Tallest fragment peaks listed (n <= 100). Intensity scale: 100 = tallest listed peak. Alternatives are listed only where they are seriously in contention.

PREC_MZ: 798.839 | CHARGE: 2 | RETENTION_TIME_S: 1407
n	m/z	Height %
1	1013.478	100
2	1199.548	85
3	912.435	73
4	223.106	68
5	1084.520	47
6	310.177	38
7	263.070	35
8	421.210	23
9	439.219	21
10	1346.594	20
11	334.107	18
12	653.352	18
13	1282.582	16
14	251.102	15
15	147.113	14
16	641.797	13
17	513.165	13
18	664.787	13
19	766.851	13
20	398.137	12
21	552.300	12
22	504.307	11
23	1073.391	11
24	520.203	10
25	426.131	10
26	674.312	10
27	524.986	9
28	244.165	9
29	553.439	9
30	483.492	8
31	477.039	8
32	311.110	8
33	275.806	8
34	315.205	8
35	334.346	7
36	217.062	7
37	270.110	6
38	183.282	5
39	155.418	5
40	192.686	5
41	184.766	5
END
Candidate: SYM(+15.99)DATDGSTIEYK
Conf.: 99%
Chemical formula: C67H101N15O28S | Monoisotopic mass: 1595.6661 Da | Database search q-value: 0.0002 | Precursor neutral mass: 1595.663 Da | Order not shown by the fragments: S1-Y2, D7-S9
Peaks accounted for: y(1)+ = 147.113, a(2)+ = 223.106, b(2)+ = 251.102, internal-M(+15.99)D = 263.070, y(2)+ = 310.177, internal-M(+15.99)DA = 334.107, b(3)+ = 398.137, y(3)-H2O+ = 421.210, internal-YM(+15.99)D = 426.131, y(3)+ = 439.219, b(4)+ = 513.165, b(5)-CH4SO+ = 520.203, y(4)+ = 552.300, y(5)+ = 653.352, y(12)-H2O++ = 664.787, y(8)+ = 912.435, y(9)+ = 1013.478, y(10)+ = 1084.520, y(11)+ = 1199.548, y(12)-CH4SO+ = 1282.582, y(12)+ = 1346.594

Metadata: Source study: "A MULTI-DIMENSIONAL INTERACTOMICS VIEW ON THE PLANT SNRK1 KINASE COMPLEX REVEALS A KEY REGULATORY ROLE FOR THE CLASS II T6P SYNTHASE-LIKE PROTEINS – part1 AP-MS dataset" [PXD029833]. Sample source (organism): Arabidopsis thaliana. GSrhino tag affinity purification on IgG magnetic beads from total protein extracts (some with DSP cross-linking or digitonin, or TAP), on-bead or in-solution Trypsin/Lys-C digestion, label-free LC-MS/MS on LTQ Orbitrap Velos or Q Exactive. The enzyme used for digestion was trypsin.